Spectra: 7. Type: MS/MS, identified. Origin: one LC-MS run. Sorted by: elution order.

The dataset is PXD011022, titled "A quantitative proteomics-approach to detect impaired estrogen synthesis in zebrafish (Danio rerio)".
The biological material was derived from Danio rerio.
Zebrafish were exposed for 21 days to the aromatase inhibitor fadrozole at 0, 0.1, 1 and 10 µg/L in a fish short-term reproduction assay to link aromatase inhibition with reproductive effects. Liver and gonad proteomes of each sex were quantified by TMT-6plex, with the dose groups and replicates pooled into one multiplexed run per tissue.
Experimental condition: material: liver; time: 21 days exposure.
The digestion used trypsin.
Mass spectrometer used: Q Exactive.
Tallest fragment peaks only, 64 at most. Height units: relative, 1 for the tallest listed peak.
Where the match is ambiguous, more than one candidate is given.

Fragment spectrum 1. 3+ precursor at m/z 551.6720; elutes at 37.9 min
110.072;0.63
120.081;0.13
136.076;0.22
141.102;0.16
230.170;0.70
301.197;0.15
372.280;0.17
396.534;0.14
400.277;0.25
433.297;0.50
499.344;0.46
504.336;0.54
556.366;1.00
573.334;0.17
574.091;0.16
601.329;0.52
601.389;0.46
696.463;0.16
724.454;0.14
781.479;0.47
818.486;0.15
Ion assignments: [(433.297, "y2 +GK[TMT6plex]"), (504.336, "y3 +A"), (601.389, "y4 +P"), (301.197, "y4^2"), (400.277, "b2 +[TMT6plex]-GI"), (499.344, "b3 +V"), (556.366, "b4 +G"), (724.454, "b6 +PA"), (781.479, "b7 +G"), (372.280, "a2"), (696.463, "a6"), (230.170, "whole tag")]
First choice: [TMT6plex]-GIVGPAGLTGPAGK[TMT6plex]
P(correct): 0.99
Monoisotopic mass: 1652.0027 Da; Mass error: -5.1 ppm

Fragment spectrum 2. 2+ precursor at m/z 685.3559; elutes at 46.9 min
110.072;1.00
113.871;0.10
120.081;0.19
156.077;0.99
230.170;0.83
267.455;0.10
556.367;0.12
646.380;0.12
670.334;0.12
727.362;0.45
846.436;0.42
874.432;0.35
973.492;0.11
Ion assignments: [(156.077, "y1 +H"), (670.334, "b4"), (727.362, "b5 +G"), (874.432, "b6 +F"), (973.492, "b7 +V"), (846.436, "a6"), (110.072, "Imm-H"), (120.081, "Imm-F"), (230.170, "whole tag")]
First choice: [TMT6plex]-YGYGGFVQLH
P(correct): 0.99
Monoisotopic mass: 1368.7029 Da; Mass error: -4.1 ppm

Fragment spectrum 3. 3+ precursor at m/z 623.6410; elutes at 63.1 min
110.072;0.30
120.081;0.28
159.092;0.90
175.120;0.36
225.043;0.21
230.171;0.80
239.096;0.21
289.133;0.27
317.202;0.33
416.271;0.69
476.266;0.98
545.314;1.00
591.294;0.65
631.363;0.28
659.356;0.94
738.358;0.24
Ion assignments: [(175.120, "y1 +R"), (476.266, "y4 +VAM"), (591.294, "y5 +D"), (738.358, "y6 +F"), (317.202, "b1 +[TMT6plex]-S"), (416.271, "b2 +V"), (545.314, "b3 +E"), (659.356, "b4 +N"), (289.133, "y2-17"), (631.363, "a4"), (120.081, "Imm-F"), (159.092, "Imm-W"), (230.171, "whole tag")]
First choice: [TMT6plex]-SVENWGGATFDVAMR
P(correct): 0.99
Monoisotopic mass: 1867.9090 Da; Mass error: -4.2 ppm

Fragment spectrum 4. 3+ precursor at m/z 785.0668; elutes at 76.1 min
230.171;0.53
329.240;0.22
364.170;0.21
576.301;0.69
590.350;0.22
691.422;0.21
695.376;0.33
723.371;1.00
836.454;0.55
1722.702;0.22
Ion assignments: [(329.240, "b1 +[TMT6plex]-V"), (576.301, "b3 +C[Carbamidomethyl]S"), (723.371, "b4 +F"), (836.454, "b5 +L"), (695.376, "a4"), (230.171, "whole tag")]
First choice: [TMT6plex]-VC[Carbamidomethyl]SFLPDAVK[TMT6plex]DEC[Carbamidomethyl]NQL
P(correct): 0.90
Monoisotopic mass: 2352.1859 Da; Mass error: -3.1 ppm

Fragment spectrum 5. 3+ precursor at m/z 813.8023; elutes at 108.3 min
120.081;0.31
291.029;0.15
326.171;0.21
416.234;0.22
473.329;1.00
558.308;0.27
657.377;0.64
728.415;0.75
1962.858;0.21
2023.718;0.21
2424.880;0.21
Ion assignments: [(473.329, "y2 +PK[TMT6plex]"), (416.234, "b2 +[TMT6plex]-AD"), (558.308, "b4 +AA"), (657.377, "b5 +V"), (728.415, "b6 +A"), (326.171, "internal PID"), (120.081, "Imm-F")]
First choice: [TMT6plex]-ADAAVAPIDFPIAPAFAVPK[TMT6plex]
P(correct): 0.90
Monoisotopic mass: 2438.3979 Da; Mass error: -5.3 ppm

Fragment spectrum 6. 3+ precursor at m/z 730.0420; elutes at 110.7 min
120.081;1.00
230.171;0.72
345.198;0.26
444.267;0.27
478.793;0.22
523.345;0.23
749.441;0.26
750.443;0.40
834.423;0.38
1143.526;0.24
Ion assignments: [(523.345, "y2 +K[TMT6plex]F"), (749.441, "y4 +PE"), (345.198, "b1 +[TMT6plex]-D"), (444.267, "b2 +V"), (834.423, "b5 +FQD"), (120.081, "Imm-F"), (230.171, "whole tag")]
First choice: [TMT6plex]-DVFQDFSELEPEK[TMT6plex]F
P(correct): 0.90
Monoisotopic mass: 2187.1141 Da; Mass error: -4.6 ppm

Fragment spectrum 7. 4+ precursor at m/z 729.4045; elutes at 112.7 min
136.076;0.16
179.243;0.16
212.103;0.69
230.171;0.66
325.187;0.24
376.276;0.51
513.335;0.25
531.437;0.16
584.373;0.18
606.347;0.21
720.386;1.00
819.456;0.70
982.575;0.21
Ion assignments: [(376.276, "y1 +K[TMT6plex]"), (513.335, "y2 +H"), (584.373, "y3 +A"), (982.575, "y7"), (606.347, "b3 +[TMT6plex]-FQT"), (720.386, "b4 +N"), (819.456, "b5 +V"), (212.103, "internal PN"), (325.187, "internal PNI"), (136.076, "Imm-Y"), (230.171, "whole tag")]
First choice: [TMT6plex]-FQTNVPNIYAIGDVVAGPMLAHK[TMT6plex] at M+1
P(correct): 0.90
Monoisotopic mass: 2912.5988 Da